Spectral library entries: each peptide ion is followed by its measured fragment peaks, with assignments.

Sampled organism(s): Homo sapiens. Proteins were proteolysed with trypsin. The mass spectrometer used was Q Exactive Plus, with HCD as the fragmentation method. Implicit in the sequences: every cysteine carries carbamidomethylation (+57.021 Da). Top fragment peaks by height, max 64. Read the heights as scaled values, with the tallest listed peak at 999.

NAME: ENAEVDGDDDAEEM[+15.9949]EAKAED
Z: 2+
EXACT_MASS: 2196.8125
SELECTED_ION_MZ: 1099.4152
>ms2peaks
168.066  56
173.092  20 = int AE-CO
186.088  27 = int NA
201.087  195 = int AE
204.087  120
226.082  121 = b2-H2O
244.093  163 = b2
245.076  20 = y2-H2O
252.098  22
269.124  81
297.120  235 = b3-H2O
298.103  19 = b3-NH3
300.156  46 = int AEV
315.130  238 = b3
366.140  48
381.141  65
398.170  54
409.135  109
426.161  217 = b4-H2O
427.156  65
431.230  22
444.171  176 = b4
458.227  23
462.220  158 = y4
476.228  24
515.248  103 = y5-H2O
525.232  53 = b5-H2O
530.297  20
533.257  113 = y5
543.243  23 = b5
557.256  19
608.307  55
614.315  26
662.302  51 = y6
809.341  47 = y7
832.418  125
849.437  97
850.265  21
850.432  999
938.381  75 = y8
1045.542  20
1062.545  172
1063.551  410
1067.427  65 = y9
1080.556  178
1081.558  412
1085.583  40
1138.460  44 = y10
1253.501  55 = y11
1368.522  46 = y12
1393.515  27
1476.574  42 = y14-CH4SO
1483.554  25 = y13
1484.534  21
1522.558  58 = y14-H2O
1540.570  154 = y14
1591.590  67 = y15-CH4SO
1637.597  20 = y15-H2O
1638.566  20 = y15-NH3
1655.592  243 = y15
1690.661  24 = y16-CH4SO
1754.647  106 = y16
1755.677  85
1883.719  50 = y17
Match probability: 99%

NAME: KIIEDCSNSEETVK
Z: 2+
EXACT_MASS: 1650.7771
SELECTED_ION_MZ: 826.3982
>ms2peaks
116.071  29
126.055  34
129.093  33
129.102  999 = y1-H2O
130.086  131 = y1-NH3
136.076  42
138.055  91
145.050  35
147.113  193 = y1
163.060  31
168.065  82
175.119  111
178.053  30
197.165  225
204.087  192
210.025  101
213.087  33
215.139  46
223.987  44
224.175  33 = b2-H2O
225.124  30
231.099  30
241.155  91
241.997  295
242.150  109
242.187  75 = b2
243.133  42
244.165  39
245.078  33
246.181  103 = y2
253.129  39
269.149  100
274.188  174
337.260  29 = b3-H2O
343.162  140
347.228  94 = y3
355.272  88 = b3
453.030  42
476.272  87 = y4
599.341  41 = b5
600.858  76
627.354  83
692.259  30
693.302  37
707.349  33
710.385  42
711.393  141
731.817  148
793.882  33
808.426  104
809.418  44
817.378  50 = prec-H2O++
817.895  145 = prec-NH3++
865.346  33
1053.453  192 = y9
1168.483  206 = y10
1195.508  38
1198.556  208
1246.527  99
1297.523  253 = y11
1305.548  31 = b11
1406.636  44
1410.601  391 = y12
1523.705  52 = y13
Match probability: 99%

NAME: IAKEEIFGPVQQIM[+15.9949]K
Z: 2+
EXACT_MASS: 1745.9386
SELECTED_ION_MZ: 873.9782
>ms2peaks
120.081  45 = imm(F)
129.102  999 = y1-H2O
130.086  46 = y1-NH3
136.076  67
147.113  89 = y1
157.134  64 = a2
175.119  65
185.129  87 = b2
200.139  240 = int AK
230.150  90 = y2-CH4SO
240.134  90
276.137  52 = y2-H2O
294.148  322 = y2
313.223  128 = b3
357.177  93
372.177  102 = int EEI
375.224  60
387.187  69 = int KEE
407.233  138 = y3
424.255  163 = b4-H2O
442.266  352 = b4
471.292  55 = y4-CH4SO
500.274  134 = int KEEI
535.295  109 = y4
543.315  46 = a5
553.300  65 = b5-H2O
571.309  400 = b5
614.292  52
623.357  47
646.323  73 = y5-NH3
647.338  115
656.400  81 = a6
663.351  108 = y5
666.383  55 = b6-H2O
684.394  314 = b6
718.380  94
749.917  181 = y13-CH4SO++
770.415  80
781.912  292 = y13++
785.444  47
795.471  128 = y7-CH4SO
803.472  61 = a7
817.438  85 = y14++
831.460  222 = b7
841.978  242 = prec-CH4SO++
852.494  359 = y8-CH4SO
856.480  60
859.471  285 = y7
865.455  71 = prec-NH3++
888.482  110 = b8
916.492  587 = y8
999.563  363 = y9-CH4SO
1051.554  69
1063.560  541 = y9
1084.609  66 = b10
1112.651  148 = y10-CH4SO
1176.644  178 = y10
1241.691  103 = y11-CH4SO
1305.685  173 = y11
1340.713  73 = b12
1341.739  55
1370.734  114 = y12-CH4SO
1434.729  155 = y12
1453.812  74 = b13
Match probability: 99%

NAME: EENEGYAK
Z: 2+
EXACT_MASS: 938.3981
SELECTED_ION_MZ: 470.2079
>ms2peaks
70.066  286
72.082  700
74.061  111
84.045  614 = imm(E-H2O)
84.081  999 = imm(K-NH3)
86.097  270
87.056  179 = imm(N)
101.071  118
102.055  328 = a1
110.072  141
128.071  250
129.066  108
129.102  735 = y1-H2O
129.139  115
130.086  545 = y1-NH3
136.076  217 = imm(Y)
147.113  899 = y1
155.118  75
167.082  82
169.097  72
171.113  68
175.119  196
195.076  206
201.124  80 = y2-NH3
213.087  192
216.098  96
218.150  381 = y2
225.123  207
231.098  211 = a2
241.082  200 = b2-H2O
242.150  111
244.093  108
244.166  157
246.182  69
252.134  79
301.114  68 = int NEG
301.187  80
311.170  110
312.180  70
315.206  102
323.151  75
355.124  141 = b3-H2O
360.225  326
381.214  82 = y3
429.709  136
438.235  372 = y4
448.745  108
461.269  86
461.702  74
462.270  309
549.267  78 = y5-H2O
567.277  109 = y5
582.325  154
627.344  101
629.363  158
664.294  97 = y6-NH3
678.350  71
681.320  201 = y6
696.368  250
698.385  203
700.399  183
767.439  102
785.422  91
795.435  112
Match probability: 99%